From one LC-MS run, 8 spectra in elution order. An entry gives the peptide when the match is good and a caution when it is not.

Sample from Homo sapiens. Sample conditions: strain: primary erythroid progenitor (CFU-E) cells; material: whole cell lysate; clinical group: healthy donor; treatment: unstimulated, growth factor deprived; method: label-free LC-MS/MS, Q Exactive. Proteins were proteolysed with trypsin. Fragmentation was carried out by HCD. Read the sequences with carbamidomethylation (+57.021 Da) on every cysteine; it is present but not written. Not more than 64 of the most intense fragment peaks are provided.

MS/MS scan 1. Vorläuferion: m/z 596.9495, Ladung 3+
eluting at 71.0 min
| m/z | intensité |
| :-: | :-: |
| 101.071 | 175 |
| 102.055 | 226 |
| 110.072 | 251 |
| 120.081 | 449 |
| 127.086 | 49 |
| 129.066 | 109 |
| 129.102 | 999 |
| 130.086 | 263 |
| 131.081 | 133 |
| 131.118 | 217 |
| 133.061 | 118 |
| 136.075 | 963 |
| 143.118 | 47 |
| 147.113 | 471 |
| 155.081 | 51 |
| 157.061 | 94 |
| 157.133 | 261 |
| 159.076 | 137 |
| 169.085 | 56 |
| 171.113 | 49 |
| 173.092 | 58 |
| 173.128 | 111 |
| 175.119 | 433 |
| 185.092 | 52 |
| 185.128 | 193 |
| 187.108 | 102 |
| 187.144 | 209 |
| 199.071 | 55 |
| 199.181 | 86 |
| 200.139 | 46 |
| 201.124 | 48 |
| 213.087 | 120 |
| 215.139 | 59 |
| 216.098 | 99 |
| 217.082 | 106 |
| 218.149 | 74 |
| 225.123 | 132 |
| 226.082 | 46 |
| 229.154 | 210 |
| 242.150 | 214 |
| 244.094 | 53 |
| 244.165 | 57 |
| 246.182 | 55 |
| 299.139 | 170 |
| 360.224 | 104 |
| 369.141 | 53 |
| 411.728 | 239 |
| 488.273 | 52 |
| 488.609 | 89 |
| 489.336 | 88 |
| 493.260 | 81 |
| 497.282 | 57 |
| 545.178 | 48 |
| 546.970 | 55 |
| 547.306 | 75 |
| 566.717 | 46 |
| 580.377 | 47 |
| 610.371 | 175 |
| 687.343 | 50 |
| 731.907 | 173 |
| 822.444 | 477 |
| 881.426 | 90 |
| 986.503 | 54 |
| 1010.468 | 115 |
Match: IQN(deam)SSGTDYPDIHAAAK - probable, 95%
Mods: deamidation on N3; Formula: C76H117N21O29; Theoretical neutral mass: 1787.8326 Da; Protein's organism: Homo sapiens; Stretches of unproven order: I1-Q2, N3-D8, P10-D11
Peak annotations:
m/z 101.071: imm. Q
m/z 110.072: imm. H
m/z 129.102: y1-H2O+
m/z 130.086: y1-NH3+
m/z 136.075: imm. Y
m/z 147.113: y1+
m/z 200.139: y2-H2O+
m/z 201.124: y2-NH3+
m/z 218.149: y2+
m/z 225.123: b2-NH3+
m/z 242.150: b2+
m/z 360.224: y4+
m/z 411.728: y8++
m/z 493.260: y9++
m/z 497.282: y5+
m/z 610.371: y6+
m/z 822.444: y8+

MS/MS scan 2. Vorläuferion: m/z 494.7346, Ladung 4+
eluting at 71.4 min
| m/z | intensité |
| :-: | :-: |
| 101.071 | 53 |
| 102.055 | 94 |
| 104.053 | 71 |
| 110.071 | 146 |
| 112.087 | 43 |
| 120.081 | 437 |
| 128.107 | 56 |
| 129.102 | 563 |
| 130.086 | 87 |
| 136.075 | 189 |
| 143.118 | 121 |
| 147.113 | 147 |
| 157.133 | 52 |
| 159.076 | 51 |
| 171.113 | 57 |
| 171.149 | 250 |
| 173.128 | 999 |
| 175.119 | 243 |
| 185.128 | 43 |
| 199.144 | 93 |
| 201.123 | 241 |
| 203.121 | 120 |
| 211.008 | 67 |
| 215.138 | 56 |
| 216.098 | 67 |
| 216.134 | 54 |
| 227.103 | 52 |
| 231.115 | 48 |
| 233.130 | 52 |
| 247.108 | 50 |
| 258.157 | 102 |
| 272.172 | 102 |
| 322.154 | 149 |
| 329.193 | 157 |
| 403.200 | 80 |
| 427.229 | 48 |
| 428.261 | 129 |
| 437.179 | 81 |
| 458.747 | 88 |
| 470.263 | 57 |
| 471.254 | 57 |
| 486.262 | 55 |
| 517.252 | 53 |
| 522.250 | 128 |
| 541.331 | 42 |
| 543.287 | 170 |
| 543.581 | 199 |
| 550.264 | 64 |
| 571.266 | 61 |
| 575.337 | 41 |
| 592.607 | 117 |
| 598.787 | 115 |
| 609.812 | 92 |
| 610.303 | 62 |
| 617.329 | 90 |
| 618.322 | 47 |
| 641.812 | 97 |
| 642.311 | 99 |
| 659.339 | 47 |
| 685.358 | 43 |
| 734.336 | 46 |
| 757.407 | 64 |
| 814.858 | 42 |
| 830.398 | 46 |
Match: SIFPEM(ox)HSDSASKDVPGR - probable, 90%
Mods: oxidation on M6; Formula: C83H130N24O30S; Theoretical neutral mass: 1974.9105 Da; Protein's organism: Homo sapiens; Stretches of unproven order: S1-I2, P4-D9, S10-K13, P16-G17
Peak annotations:
m/z 102.055: imm. E
m/z 104.053: imm. M
m/z 110.071: imm. H
m/z 112.087: imm. R-NH3
m/z 120.081: imm. F
m/z 159.076: int SA
m/z 173.128: a2+
m/z 175.119: y1+
m/z 201.123: b2+
m/z 216.134: int SK
m/z 227.103: int PE
m/z 329.193: y3+
m/z 427.229: b4-H2O+
m/z 428.261: y4+
m/z 458.747: y9++
m/z 543.287: y5+
m/z 543.581: y15+++
m/z 592.607: y16+++

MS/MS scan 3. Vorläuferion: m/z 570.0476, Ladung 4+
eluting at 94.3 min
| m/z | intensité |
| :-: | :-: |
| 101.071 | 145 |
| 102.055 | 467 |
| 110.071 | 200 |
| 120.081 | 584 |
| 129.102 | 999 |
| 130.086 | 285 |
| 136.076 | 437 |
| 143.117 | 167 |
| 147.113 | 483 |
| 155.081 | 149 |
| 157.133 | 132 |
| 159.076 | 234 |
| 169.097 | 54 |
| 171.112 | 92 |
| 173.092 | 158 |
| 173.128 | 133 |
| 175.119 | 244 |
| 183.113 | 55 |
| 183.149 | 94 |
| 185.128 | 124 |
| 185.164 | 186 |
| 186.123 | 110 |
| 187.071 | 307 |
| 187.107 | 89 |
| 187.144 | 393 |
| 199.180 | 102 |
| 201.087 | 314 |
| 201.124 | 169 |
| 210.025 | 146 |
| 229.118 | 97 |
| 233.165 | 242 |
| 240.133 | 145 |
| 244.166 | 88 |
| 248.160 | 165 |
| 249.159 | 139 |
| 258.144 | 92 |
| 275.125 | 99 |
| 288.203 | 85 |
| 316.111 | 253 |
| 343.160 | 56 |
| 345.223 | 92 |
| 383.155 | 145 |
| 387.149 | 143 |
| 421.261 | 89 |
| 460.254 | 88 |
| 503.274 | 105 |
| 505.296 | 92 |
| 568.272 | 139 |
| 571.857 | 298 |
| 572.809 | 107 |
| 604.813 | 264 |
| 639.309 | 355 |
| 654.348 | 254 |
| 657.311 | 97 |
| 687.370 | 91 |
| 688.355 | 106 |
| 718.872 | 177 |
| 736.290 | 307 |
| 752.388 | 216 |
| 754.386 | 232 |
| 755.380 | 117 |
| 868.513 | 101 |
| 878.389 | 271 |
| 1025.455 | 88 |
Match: EAGKEAALAEVADEKM(ox)LSGLTK - probable, 90%
Mods: oxidation on M16; Formula: C96H165N25O36S; Theoretical neutral mass: 2276.1570 Da; Protein's organism: Homo sapiens; Stretches of unproven order: E1-A2, G3-L8, A12-L17, S18-L20
Peak annotations:
m/z 102.055: a1+
m/z 129.102: y1-H2O+
m/z 130.086: y1-NH3+
m/z 147.113: y1+
m/z 173.092: a2+
m/z 201.087: b2+
m/z 201.124: y4-NH3++
m/z 240.133: int LSG-H2O
m/z 248.160: y2+
m/z 258.144: int LSG
m/z 316.111: int ADE
m/z 503.274: y9-NH3++
m/z 505.296: y5+
m/z 568.272: b6-H2O+
m/z 572.809: y11-CH4SO++
m/z 604.813: y11++
m/z 639.309: b7-H2O+
m/z 654.348: y12++
m/z 718.872: y13++
m/z 752.388: b8-H2O+
m/z 754.386: y14++

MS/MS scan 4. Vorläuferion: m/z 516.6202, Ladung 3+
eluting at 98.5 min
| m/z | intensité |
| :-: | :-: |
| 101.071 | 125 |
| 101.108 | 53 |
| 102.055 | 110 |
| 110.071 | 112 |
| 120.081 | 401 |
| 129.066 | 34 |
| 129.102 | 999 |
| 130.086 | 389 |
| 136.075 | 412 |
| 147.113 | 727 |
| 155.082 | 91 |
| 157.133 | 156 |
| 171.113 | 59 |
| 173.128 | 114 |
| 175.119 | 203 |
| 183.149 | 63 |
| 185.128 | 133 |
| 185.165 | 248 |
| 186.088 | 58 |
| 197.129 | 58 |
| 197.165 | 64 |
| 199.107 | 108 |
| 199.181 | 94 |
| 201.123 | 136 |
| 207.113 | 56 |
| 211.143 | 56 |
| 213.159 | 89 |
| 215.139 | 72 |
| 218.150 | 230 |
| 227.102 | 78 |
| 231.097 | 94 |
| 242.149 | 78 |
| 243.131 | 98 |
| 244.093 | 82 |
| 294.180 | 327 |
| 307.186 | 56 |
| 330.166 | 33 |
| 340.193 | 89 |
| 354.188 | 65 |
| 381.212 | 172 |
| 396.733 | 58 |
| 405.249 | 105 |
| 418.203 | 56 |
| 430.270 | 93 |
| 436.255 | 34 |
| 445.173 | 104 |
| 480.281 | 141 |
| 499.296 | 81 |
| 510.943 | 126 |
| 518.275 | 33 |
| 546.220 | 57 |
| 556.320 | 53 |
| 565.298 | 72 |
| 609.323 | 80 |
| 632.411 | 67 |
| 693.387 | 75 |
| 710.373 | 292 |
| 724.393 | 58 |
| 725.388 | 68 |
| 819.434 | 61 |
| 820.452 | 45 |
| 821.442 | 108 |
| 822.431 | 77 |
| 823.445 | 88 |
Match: KNELEQLKEAFAK - secure, 99%
Mods: none; Formula: C69H114N18O22; Theoretical neutral mass: 1546.8355 Da; Protein's organism: Homo sapiens; Stretches of unproven order: N2-L7, A10-F11
Peak annotations:
m/z 101.071: imm. Q
m/z 101.108: a1+
m/z 102.055: imm. E
m/z 120.081: imm. F
m/z 129.102: y1-H2O+
m/z 130.086: y1-NH3+
m/z 147.113: y1+
m/z 201.123: y2-NH3+
m/z 218.150: y2+
m/z 436.255: y4+
m/z 510.943: precursor-NH3+++
m/z 565.298: y5+
m/z 693.387: y6+
m/z 710.373: y12++

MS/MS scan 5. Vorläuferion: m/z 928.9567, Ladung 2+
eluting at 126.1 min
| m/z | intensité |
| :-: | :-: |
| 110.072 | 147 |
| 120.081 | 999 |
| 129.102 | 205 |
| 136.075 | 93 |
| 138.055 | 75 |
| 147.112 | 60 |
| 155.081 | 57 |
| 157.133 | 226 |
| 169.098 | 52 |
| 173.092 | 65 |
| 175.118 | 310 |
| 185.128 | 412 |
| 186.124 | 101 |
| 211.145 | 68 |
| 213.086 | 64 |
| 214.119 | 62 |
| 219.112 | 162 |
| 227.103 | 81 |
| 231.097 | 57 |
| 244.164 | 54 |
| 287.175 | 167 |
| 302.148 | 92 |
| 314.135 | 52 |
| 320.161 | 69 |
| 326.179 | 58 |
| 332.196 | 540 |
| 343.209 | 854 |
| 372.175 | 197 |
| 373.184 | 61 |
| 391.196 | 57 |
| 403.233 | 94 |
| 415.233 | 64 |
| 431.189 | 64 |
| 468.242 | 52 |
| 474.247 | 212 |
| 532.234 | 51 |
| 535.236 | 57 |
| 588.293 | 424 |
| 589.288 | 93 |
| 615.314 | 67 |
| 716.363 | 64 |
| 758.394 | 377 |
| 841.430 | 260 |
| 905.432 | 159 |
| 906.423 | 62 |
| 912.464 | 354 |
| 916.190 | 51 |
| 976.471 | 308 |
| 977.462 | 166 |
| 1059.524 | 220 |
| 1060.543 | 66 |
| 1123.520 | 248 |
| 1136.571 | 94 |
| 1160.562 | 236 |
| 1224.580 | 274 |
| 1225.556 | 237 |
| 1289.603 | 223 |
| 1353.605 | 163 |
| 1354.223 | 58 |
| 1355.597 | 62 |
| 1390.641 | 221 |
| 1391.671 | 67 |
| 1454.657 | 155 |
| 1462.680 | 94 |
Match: ALFATETFAM(ox)GINMPAR - secure, 99%
Mods: oxidation on M10; Formula: C82H129N21O24S2; Theoretical neutral mass: 1855.8961 Da; Protein's organism: Homo sapiens; Stretches of unproven order: A1-L2, T5-E6, T7-F8, G11-I12, P15-A16
Peak annotations:
m/z 120.081: imm. F
m/z 155.081: int AT-H2O
m/z 157.133: a2+
m/z 169.098: int PA
m/z 173.092: int AT
m/z 175.118: y1+
m/z 185.128: b2+
m/z 213.086: int TE-H2O
m/z 219.112: int FA
m/z 231.097: int TE
m/z 302.148: int FAT-H2O
m/z 320.161: int FAT
m/z 326.179: y3-NH3+
m/z 332.196: b3+
m/z 343.209: y3+
m/z 403.233: b4+
m/z 474.247: y4+
m/z 588.293: y5+
m/z 615.314: b6-H2O+
m/z 716.363: b7-H2O+
m/z 758.394: y7+
m/z 841.430: y8-CH4SO+
m/z 905.432: y8+
m/z 912.464: y9-CH4SO+
m/z 976.471: y9+
m/z 1224.580: y11+
m/z 1454.657: y13+

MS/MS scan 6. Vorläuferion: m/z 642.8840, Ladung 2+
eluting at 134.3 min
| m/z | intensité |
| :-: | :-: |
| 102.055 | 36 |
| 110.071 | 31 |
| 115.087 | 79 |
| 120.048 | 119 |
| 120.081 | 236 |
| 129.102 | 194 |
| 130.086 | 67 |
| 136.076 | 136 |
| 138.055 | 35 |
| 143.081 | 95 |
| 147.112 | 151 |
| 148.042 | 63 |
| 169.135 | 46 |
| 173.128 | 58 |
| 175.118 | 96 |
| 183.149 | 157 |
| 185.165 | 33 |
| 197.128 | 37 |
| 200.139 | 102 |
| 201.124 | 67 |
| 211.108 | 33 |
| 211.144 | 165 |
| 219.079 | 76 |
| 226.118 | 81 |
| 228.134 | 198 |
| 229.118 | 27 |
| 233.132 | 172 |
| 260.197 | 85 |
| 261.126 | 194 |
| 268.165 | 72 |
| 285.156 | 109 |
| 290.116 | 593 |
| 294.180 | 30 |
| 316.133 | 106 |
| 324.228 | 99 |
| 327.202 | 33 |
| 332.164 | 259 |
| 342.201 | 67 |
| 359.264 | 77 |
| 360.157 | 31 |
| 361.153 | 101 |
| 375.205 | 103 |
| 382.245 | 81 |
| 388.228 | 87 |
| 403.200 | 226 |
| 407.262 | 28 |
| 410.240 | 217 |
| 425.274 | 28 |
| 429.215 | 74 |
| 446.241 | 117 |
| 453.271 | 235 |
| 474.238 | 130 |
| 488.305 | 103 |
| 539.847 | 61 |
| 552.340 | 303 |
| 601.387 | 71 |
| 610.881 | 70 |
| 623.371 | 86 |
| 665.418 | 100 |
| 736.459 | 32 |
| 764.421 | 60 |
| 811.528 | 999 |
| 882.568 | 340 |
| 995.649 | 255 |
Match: AAM(ox)LAPLLEVIK - secure, 99%
Mods: oxidation on M3; Formula: C59H105N13O16S; Theoretical neutral mass: 1283.7523 Da; Protein's organism: Homo sapiens; Stretches of unproven order: P6-L7
Peak annotations:
m/z 102.055: imm. E
m/z 115.087: a2+
m/z 129.102: y1-H2O+
m/z 130.086: y1-NH3+
m/z 143.081: b2+
m/z 147.112: y1+
m/z 226.118: b3-CH4SO+
m/z 260.197: y2+
m/z 290.116: b3+
m/z 324.228: int PLL
m/z 332.164: int AM(ox)L
m/z 342.201: int LEV
m/z 359.264: y3+
m/z 375.205: a4+
m/z 403.200: b4+
m/z 410.240: b5-CH4SO+
m/z 429.215: int M(ox)LAP
m/z 446.241: a5+
m/z 453.271: int PLLE
m/z 474.238: b5+
m/z 488.305: y4+
m/z 552.340: int PLLEV
m/z 601.387: y5+
m/z 610.881: precursor-CH4SO++
m/z 665.418: int PLLEVI
m/z 811.528: y7+
m/z 882.568: y8+
m/z 995.649: y9+

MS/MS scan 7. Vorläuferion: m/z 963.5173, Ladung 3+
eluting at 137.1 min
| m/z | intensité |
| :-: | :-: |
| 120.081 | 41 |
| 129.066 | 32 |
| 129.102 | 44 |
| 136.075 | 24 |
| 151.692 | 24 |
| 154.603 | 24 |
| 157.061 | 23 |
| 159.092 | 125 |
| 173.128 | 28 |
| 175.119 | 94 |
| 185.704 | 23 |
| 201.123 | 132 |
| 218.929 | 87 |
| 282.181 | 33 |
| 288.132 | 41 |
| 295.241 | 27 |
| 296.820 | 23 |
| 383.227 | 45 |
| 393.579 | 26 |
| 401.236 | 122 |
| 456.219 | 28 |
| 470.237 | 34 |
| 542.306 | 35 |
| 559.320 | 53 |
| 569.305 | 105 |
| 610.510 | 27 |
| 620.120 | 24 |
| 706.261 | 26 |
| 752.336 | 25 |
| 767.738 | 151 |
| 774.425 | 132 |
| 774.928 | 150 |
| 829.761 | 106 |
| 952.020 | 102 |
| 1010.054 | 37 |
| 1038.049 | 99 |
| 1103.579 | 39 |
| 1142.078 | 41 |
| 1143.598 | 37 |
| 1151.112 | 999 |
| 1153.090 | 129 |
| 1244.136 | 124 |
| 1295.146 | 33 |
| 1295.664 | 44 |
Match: LSVTWPEGDELLPNEVRPAGTPIGALR isolated at M+1 - uncertain, 60%
Peak annotations:
m/z 129.066: int AG
m/z 159.092: imm. W
m/z 173.128: a2+
m/z 175.119: y1+
m/z 201.123: b2+
m/z 282.181: b3-H2O+
m/z 288.132: int TW
m/z 383.227: b4-H2O+
m/z 401.236: b4+
m/z 569.305: b5-H2O+
m/z 774.425: y15++
m/z 774.928: y15++ isotope
m/z 952.020: y18++
m/z 1038.049: y20++
m/z 1142.078: y22-H2O++
m/z 1151.112: y22++
m/z 1244.136: y23++

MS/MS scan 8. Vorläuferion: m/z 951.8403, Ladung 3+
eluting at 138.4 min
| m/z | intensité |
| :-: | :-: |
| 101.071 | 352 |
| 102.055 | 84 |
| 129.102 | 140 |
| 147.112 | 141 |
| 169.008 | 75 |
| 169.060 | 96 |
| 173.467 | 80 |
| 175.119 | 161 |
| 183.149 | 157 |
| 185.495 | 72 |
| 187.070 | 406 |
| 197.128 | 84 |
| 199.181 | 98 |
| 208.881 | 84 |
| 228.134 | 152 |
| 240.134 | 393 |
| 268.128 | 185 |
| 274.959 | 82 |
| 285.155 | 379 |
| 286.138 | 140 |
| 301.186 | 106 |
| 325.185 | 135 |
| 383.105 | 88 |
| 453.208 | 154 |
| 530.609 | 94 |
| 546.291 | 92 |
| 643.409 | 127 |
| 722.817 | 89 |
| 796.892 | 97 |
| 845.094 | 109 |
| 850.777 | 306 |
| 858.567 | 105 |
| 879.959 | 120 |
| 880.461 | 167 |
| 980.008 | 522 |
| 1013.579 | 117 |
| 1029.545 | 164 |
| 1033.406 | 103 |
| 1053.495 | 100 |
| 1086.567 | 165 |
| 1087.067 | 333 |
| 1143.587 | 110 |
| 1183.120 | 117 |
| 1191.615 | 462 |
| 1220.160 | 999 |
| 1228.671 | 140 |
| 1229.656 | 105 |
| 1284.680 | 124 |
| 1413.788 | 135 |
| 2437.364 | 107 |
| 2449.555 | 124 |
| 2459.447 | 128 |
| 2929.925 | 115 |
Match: EGVQGPLNVSLSEEGKSQEQILEILR isolated at M+1 - probable, 90%
Mods: none; Formula: C122H206N34O44; Theoretical neutral mass: 2851.4927 Da; Protein's organism: Homo sapiens; Stretches of unproven order: E1-G2, P6-L7, S10-L11, S12-E14, G15-K16, S17-Q18, E19-I21, L22-L25
Peak annotations:
m/z 101.071: imm. Q
m/z 102.055: a1+
m/z 169.060: b2-H2O+
m/z 175.119: y1+
m/z 187.070: b2+
m/z 228.134: int VQ
m/z 268.128: b3-H2O+
m/z 285.155: int GVQ
m/z 286.138: b3+
m/z 325.185: int PLN
m/z 453.208: b5-H2O+
m/z 643.409: y5+
m/z 879.959: y15++
m/z 880.461: y15++ isotope
m/z 980.008: y17++
m/z 1013.579: y8+
m/z 1029.545: y18++
m/z 1086.567: y19++
m/z 1087.067: y19++ isotope
m/z 1183.120: y21-NH3++
m/z 1191.615: y21++
m/z 1220.160: y22++
m/z 1228.671: y10+
m/z 1413.788: y12+